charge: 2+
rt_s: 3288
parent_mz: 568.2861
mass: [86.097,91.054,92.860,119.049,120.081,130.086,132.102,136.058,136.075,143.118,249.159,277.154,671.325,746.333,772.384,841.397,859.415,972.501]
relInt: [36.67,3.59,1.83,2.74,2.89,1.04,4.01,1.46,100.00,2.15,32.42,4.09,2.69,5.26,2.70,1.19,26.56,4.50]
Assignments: 132.102 is y1; 772.384 is y7; 859.415 is y8; 972.501 is y9; 277.154 is b2; 841.397 is y8-H2O; 249.159 is a2; 86.097 is imm L/I; 120.081 is imm F; 136.075 is imm Y
Peptide candidates: {"YLSTALFEGL with a sodium ion in place of a proton (+21.982 Da) (unlocalised)": "90%"}
Precursor neutral mass: 1134.558 Da

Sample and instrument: Conditions of this sample: organism: bioreactor microbial community (Methylocystis, Pseudoxanthomonas, Meiothermus); treatment: methane with selenate as electron acceptor. Digestion: trypsin. Instrument used: Q Exactive Plus. Fragmentation used: HCD.